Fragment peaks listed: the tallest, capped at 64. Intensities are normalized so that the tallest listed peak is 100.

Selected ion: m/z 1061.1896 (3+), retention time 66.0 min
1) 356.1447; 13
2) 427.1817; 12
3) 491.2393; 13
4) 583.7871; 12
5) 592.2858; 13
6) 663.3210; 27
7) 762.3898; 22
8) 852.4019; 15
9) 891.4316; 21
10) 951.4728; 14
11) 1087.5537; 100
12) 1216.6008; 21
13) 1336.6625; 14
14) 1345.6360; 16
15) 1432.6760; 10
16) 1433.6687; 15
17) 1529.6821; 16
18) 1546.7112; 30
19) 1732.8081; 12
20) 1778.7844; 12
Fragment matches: {"491.2393": "y4", "592.2858": "y5", "663.3210": "y6", "762.3898": "y7", "891.4316": "y8", "1087.5537": "y10", "1216.6008": "y11", "1345.6360": "y12", "1432.6760": "y13", "1546.7112": "y14", "1732.8081": "y16", "427.1817": "b4", "852.4019": "b8", "951.4728": "b9", "1336.6625": "b13", "1529.6821": "y14-NH3", "356.1447": "PEE internal", "1433.6687": "y13 isotope"}
ID: APEEPSIQVNTLGISVNSEEPVEVATC(cam)VGR [firm, 99%]
Mods: carbamidomethylation on C27
Backbone bonds with an ion: 15 of 29
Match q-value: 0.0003
From protein: Cell surface glycoprotein MUC18 (MCAM, E1BHQ9)
Organism: Bos taurus
Observed mass: 3180.547 Da
Order taken from the database: A1-E4, P5-Q8, N10-G13, S15-V16, P21-V22, C27-R30

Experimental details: Sample organism: Bos taurus. Digestion of the proteins employed trypsin. These spectra were measured on Q Exactive.